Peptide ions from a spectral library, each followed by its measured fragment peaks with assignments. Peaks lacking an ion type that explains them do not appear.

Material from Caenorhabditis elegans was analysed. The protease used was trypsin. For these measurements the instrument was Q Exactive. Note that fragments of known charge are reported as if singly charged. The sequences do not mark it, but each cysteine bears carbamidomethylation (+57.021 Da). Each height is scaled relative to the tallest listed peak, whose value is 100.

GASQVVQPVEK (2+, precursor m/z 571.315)
<peaks>
472.28;100 "y4"
699.41;48 "y6"
798.47;47 "y7"
216.10;37 "b3"
583.31;23 "y5-NH3"
198.09;20 "b3-H2O"
147.11;11 "y1"
228.13;9 "QV internal"
276.15;8 "y2"
344.15;6 "b4"
326.17;5 "PVE internal"
200.14;4 "QV-CO internal"
</peaks>
P(correct): 99%

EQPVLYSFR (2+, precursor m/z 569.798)
<peaks>
881.49;100 "y7"
685.37;18 "y5"
240.10;17 "b2-H2O"
572.28;16 "y4"
175.12;14 "y1"
</peaks>
P(correct): 99%

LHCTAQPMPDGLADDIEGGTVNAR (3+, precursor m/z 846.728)
<peaks>
803.40;100 "y8"
674.36;73 "y7"
711.32;71 "b6"
939.42;48 "b8"
1599.76;42 "y16"
1217.58;34 "y12"
1146.54;28 "y11"
916.49;19 "y9"
1031.51;17 "y10"
270.11;17 "PDG internal"
404.69;17 "b7(2+)"
617.34;15 "y6"
785.38;8 "y8-H2O"
360.20;6 "y3"
569.26;5 "PDGLAD internal"
583.27;5 "b5"
1387.67;4 "y14"
213.09;4 "PD internal"
383.19;4 "PDGL internal"
175.12;3 "y1"
302.10;3 "ADD internal"
251.15;3 "b2"
</peaks>
P(correct): 99%

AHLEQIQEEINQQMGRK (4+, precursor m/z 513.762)
<peaks>
579.28;100 "b5"
1342.65;64 "y11-H2O"
209.10;53 "b2"
1232.61;31 "y10"
322.19;24 "b3"
431.22;16 "y7(2+)"
487.76;15 "y8(2+)"
974.52;14 "y8"
451.23;11 "b4"
692.38;10 "b6"
147.11;9 "y1"
</peaks>
P(correct): 99%